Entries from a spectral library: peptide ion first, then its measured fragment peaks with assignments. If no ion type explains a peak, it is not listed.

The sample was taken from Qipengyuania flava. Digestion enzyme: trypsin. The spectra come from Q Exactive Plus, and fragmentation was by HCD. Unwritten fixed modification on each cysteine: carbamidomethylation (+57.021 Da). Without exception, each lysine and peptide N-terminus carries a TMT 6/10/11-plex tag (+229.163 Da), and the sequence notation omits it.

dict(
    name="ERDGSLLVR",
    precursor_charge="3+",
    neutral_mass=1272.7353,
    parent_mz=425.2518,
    msms=[(757.360, 0.077, "b5-NH3"), (644.408, 0.093, "y6"), (613.315, 0.071, "b3-NH3"), (550.312, 0.084, "b8++"), (500.784, 0.244, "b7++"), (500.350, 0.093, "y4"), (387.701, 0.064, "b5++"), (387.271, 0.208, "y3"), (331.218, 0.072, "a1"), (315.673, 0.121, "b3++"), (274.187, 0.121, "y2"), (258.161, 0.074, "b2++"), (257.159, 0.071, "y2-NH3"), (249.154, 0.088, "b2-H2O++"), (230.170, 0.701, "intact tag"), (175.119, 1.000, "y1"), (158.092, 0.256, "y1-NH3"), (112.087, 0.156, "imm. R-NH3"), (102.055, 0.111, "imm. E")]
)
Estimated probability: 0.99

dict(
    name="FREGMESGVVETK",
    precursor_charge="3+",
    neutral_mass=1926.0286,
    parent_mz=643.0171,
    msms=[(1222.610, 0.077, "b9"), (1194.610, 0.200, "a9"), (1123.531, 0.227, "b8"), (1106.512, 0.171, "b8-NH3"), (833.417, 0.123, "b5-NH3"), (725.861, 0.312, "b11++"), (705.432, 0.625, "y4"), (702.376, 0.061, "b4-NH3"), (661.338, 0.188, "b10++"), (637.014, 0.132, "precursor-H2O+++"), (611.806, 0.614, "b9++"), (606.364, 0.843, "y3"), (588.353, 0.168, "y3-H2O"), (562.270, 0.513, "b8++"), (533.759, 0.130, "b7++"), (490.247, 0.256, "b6++"), (477.321, 0.700, "y2"), (376.274, 0.642, "y1"), (230.169, 1.000, "intact tag"), (120.080, 0.144, "imm. F"), (102.055, 0.182, "imm. E")]
)
Estimated probability: 0.99